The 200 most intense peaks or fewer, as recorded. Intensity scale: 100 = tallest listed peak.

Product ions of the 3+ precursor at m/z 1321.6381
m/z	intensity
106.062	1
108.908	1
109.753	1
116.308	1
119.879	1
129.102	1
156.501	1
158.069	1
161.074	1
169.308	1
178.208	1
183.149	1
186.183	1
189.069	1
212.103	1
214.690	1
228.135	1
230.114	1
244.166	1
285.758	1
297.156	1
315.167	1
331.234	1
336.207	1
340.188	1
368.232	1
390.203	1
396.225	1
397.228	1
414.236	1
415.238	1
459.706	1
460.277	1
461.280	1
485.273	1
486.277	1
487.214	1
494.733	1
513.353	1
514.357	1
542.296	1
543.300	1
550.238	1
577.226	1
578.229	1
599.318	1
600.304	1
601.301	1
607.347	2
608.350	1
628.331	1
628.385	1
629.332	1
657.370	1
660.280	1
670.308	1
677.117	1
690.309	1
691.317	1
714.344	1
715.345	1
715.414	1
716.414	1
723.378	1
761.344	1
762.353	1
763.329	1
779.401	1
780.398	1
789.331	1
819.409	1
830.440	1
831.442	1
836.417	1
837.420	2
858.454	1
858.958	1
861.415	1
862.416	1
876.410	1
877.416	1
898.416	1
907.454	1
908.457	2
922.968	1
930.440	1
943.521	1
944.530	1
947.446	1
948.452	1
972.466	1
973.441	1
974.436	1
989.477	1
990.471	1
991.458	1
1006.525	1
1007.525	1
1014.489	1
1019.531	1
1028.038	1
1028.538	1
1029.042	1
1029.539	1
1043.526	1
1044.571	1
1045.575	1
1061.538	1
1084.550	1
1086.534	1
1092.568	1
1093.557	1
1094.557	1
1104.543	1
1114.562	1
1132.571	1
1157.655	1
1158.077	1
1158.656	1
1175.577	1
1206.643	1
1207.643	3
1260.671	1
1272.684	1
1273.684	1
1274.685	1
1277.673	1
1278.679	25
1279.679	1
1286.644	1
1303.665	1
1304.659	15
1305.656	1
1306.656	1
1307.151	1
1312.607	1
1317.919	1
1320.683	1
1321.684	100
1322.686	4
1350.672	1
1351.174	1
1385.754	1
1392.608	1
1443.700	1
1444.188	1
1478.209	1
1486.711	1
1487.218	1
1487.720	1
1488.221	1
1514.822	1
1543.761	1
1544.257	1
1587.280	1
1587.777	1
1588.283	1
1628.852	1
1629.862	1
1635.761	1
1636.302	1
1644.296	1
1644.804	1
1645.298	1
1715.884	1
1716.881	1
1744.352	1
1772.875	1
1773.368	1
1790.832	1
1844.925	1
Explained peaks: no ion series assigned
Assignment: no reliable match

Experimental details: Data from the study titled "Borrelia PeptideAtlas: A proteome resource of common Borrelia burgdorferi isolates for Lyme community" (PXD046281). Sample source (organism): Borreliella burgdorferi. Sample details: run type: fraction series; strain: B31-5A4; extract: total proteome, high pH reversed-phase fractionation; fraction: fraction 12.